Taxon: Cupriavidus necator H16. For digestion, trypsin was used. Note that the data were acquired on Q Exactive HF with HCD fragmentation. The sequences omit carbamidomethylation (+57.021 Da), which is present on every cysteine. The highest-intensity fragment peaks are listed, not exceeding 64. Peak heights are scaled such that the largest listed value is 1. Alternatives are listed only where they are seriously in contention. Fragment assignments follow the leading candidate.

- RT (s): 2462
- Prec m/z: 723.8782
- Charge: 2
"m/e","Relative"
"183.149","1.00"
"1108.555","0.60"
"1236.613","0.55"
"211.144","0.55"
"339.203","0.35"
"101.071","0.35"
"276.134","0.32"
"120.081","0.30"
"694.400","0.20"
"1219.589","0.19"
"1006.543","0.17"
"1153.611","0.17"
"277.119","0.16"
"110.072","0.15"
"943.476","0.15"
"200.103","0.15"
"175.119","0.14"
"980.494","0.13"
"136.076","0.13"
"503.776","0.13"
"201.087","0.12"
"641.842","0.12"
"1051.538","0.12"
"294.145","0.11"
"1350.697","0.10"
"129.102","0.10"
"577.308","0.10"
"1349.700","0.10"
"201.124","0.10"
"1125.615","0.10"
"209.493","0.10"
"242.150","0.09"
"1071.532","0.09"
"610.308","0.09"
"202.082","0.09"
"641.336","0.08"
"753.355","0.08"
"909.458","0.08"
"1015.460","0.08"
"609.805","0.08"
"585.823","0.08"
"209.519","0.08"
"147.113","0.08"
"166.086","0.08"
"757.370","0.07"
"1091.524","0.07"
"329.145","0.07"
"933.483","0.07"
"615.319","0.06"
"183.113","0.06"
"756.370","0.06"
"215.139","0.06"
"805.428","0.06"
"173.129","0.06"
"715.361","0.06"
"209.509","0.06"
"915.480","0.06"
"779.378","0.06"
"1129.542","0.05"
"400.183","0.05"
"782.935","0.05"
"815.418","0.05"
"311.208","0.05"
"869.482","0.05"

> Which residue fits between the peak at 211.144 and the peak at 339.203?
Gap: 128.059 | Match: glutamine (Q) | Residue mass: 128.059

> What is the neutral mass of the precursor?
Neutral mass = 2 × (m/z − 1.00728) = 1445.742 Da.

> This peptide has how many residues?
13 residues.

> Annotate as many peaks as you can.
immonium Q = 101.071; immonium F = 120.081; y1 = 166.086; a2 = 183.149; int GAA = 200.103; b2 = 211.144; int LQ = 242.150; y2-H2O = 276.134; y2-NH3 = 277.119; y2 = 294.145; a3 = 311.208; b3 = 339.203; b10²⁺ = 503.776; b11²⁺ = 577.308; y11-H2O²⁺ = 609.805; y11-H2O²⁺ 13C = 610.308; b12²⁺ = 641.336; b12²⁺ 13C = 641.842; b7 = 694.400; parent-NH3²⁺ = 715.361; y6 = 753.355; y7 = 909.458; y8 = 980.494; b10 = 1006.543; y9 = 1051.538; y10-NH3 = 1091.524; y10 = 1108.555; a11 = 1125.615; b11 = 1153.611; y11-NH3 = 1219.589; y11 = 1236.613; y12 = 1349.700; y12 13C = 1350.697

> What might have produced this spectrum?
PLQGAARPSQFQF (confidence 0.99)

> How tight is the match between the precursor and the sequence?
Theoretical m/z 723.8781; mass error +0.2 ppm.

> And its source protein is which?
Protein-L-isoaspartate O-methyltransferase (BJN34_15450, A0A1U9URJ9), residues 205 to 217; it is shared, with other genes numbering 2.

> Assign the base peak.
The ion a2 accounts for m/z 183.149: the first 2 residues (PL), charge 1+, minus CO.

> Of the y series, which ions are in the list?
y1, y2, y6, y7, y8, y9, y10, y11 and y12.